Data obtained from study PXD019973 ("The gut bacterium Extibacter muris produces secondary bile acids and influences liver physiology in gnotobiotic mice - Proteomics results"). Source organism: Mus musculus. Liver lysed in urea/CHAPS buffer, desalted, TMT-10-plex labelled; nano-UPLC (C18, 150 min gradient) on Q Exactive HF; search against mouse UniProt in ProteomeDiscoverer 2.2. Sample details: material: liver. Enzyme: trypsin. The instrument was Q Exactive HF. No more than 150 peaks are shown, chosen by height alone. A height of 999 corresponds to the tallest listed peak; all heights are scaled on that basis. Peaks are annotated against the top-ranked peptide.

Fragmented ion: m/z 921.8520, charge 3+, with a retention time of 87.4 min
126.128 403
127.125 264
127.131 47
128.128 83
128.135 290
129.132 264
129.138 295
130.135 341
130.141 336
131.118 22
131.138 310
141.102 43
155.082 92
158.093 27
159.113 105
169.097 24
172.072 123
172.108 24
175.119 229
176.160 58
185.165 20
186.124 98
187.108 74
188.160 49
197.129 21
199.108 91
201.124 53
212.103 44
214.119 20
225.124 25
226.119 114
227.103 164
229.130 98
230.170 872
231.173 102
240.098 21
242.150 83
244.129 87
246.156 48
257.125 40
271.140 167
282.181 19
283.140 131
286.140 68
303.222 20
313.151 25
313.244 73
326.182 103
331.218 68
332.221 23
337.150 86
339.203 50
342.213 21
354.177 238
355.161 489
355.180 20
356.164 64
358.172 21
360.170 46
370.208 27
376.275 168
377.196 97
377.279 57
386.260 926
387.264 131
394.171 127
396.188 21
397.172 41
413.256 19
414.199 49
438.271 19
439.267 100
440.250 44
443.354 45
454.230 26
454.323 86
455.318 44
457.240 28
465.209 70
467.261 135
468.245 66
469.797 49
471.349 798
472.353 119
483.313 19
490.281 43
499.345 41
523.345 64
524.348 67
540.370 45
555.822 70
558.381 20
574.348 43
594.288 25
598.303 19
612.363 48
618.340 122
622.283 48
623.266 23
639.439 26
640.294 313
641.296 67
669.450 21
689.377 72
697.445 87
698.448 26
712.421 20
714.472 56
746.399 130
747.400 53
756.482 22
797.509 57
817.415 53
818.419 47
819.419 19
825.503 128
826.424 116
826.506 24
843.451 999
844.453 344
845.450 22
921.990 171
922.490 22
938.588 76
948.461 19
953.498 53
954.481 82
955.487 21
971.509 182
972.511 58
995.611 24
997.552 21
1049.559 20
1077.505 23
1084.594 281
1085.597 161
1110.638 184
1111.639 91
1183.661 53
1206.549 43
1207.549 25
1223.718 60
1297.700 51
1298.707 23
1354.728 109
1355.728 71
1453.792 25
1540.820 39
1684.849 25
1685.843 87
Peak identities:
- 126.128: reporter
- 127.125: reporter
- 127.131: reporter
- 128.128: reporter
- 128.135: reporter
- 129.132: reporter
- 129.138: reporter
- 130.135: reporter
- 130.141: reporter
- 131.138: reporter
- 158.093: y1-17
- 175.119: y1
- 226.119: int. PGA
- 229.130: y2-17
- 230.170: whole tag
- 231.173: whole tag iso1
- 242.150: int. GAI
- 244.129: int. SVG
- 246.156: y2
- 257.125: int. GAGA
- 271.140: int. VGN
- 283.140: int. QPG
- 286.140: int. LGD
- 337.150: int. PEQ-18
- 339.203: int. LQP
- 354.177: int. QPGA
- 355.161: int. PEQ
- 355.180: int. QPGA iso1
- 356.164: int. PEQ iso1
- 358.172: int. SVGN
- 360.170: y3-17
- 370.208: int. VGNV
- 377.196: y3
- 413.256: b5^2
- 414.199: int. QLGD
- 438.271: int. VLQP
- 443.354: a2
- 454.323: b2-17
- 467.261: int. PGAGAI
- 468.245: int. PEQL
- 469.797: b6^2
- 471.349: b2
- 472.353: b2 iso1
- 490.281: y4
- 555.822: b8^2
- 612.363: b9^2
- 618.340: y6
- 640.294: int. PEQLGD
- 641.296: int. PEQLGD iso1
- 669.450: a4
- 689.377: y7
- 697.445: b4
- 698.448: b4 iso1
- 712.421: int. K(+229.16)PEQ
- 746.399: y8
- 747.400: y8 iso1
- 797.509: a5
- 825.503: b5
- 826.424: y9-17
- 826.506: b5 iso1
- 843.451: y9
- 844.453: y9 iso1
- 845.450: y9 iso2
- 938.588: b6
- 954.481: y10-17
- 955.487: y10-17 iso1
- 971.509: y10
- 972.511: y10 iso1
- 995.611: b7
- 1084.594: y11
- 1085.597: y11 iso1
- 1110.638: b8
- 1111.639: b8 iso1
- 1183.661: y12
- 1223.718: b9
- 1297.700: y13
- 1298.707: y13 iso1
- 1354.728: y14
- 1355.728: y14 iso1
- 1453.792: y15
- 1540.820: y16
Candidate sequences:
- LK(+229.16)PEQLGDISVGNVLQPGAGAIMAR, very strong, 99%
PTMs: a TMT 6/10/11-plex tag on K2; Precursor error: +0.9 ppm; Explained intensity: 72%; Protein: 3-ketoacyl-CoA thiolase B, peroxisomal (Acaa1b, Q8VCH0); Organism: Mus musculus; Measured neutral mass: 2762.534 Da